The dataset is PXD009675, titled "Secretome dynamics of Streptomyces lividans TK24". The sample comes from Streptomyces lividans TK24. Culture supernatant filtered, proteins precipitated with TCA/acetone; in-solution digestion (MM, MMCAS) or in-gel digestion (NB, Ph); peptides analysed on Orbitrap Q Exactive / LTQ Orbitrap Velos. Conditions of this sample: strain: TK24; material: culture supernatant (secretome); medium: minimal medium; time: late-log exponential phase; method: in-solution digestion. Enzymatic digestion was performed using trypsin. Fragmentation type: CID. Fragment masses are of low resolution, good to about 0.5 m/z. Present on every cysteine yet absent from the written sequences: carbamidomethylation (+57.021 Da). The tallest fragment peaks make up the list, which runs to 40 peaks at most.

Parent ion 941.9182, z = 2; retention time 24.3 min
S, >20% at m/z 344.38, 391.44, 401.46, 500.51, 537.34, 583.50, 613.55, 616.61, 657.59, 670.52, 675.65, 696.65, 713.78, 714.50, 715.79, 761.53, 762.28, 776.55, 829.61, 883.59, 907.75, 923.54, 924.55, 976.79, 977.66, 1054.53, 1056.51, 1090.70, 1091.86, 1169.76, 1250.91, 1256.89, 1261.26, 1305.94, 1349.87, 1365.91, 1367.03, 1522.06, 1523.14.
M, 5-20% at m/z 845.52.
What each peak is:
907.75,y8
1054.53,y9
1169.76,y10
344.38,b4
500.51,b5
613.55,b6
714.50,b7
829.61,b8
976.79,b9
1090.70,b10
1250.91,b11
1365.91,b12
1522.06,b14
883.59,b16++
696.65,b7-H2O
761.53,b14++ or y13-H2O++
1091.86,b10 13C
1523.14,b14 13C
Likeliest peptide: TGANRITDFNCDGVEDV, confident, 99%
Calculated monoisotopic mass: 1881.8163 Da
Error: +2.9 ppm
Intensity explained: 55%
Measured neutral mass: 1881.822 Da
Peptide ends: one end was not made by the enzyme
Residues the ladder does not order: T1-N4, G13-V14, E15-D16